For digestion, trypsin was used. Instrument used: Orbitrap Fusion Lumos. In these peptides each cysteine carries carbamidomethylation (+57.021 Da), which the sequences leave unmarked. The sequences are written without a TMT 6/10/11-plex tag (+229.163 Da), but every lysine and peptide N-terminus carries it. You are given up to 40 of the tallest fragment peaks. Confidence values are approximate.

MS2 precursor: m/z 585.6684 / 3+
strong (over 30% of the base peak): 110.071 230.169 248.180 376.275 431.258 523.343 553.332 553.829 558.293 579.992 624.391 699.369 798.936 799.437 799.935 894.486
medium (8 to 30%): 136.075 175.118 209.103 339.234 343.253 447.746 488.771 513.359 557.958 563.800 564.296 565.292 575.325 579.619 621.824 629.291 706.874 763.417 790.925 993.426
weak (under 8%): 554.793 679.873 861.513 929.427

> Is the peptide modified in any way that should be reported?
None.

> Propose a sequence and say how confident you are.
LGIHEDSQNRK - 0.99

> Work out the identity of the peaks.
110.07: Imm-H
230.17: cleaved tag
343.25: b1
376.28: y1
431.26: y5 2+
447.75: b6 2+
488.77: y6 2+
513.36: b3
579.99: precursor-NH3 3+
621.82: y8 2+
706.87: y10 2+
861.51: y5
894.49: b6

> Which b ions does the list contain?
b1, b3 and b6.

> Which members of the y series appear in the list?
y1, y5, y6, y8 and y10.

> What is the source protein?
Heat shock protein 90 alpha family class A member 1 (HSP90AA1, A0ABI7XXT9), residues 503 to 513.

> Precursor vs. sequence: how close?
The error is -0.4 ppm, given a calculated m/z of 585.6686.